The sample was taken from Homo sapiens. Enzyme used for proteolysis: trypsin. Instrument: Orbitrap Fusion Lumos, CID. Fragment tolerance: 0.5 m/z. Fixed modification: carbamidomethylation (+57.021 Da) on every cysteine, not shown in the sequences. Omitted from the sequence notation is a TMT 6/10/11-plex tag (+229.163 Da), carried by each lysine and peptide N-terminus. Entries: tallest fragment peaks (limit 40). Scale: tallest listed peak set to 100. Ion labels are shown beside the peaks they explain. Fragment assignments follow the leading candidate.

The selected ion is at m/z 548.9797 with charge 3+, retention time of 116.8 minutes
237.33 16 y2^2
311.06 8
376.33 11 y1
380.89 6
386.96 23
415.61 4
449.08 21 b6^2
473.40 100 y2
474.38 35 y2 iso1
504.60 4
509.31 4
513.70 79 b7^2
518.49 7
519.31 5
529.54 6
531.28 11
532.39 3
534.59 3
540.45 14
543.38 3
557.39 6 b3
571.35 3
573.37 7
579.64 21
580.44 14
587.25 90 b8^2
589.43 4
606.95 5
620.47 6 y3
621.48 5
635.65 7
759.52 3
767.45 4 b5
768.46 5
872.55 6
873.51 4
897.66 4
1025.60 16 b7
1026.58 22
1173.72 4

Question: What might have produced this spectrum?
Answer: TPEPLEEFPK, high, 99%

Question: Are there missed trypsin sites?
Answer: Missed sites: 0.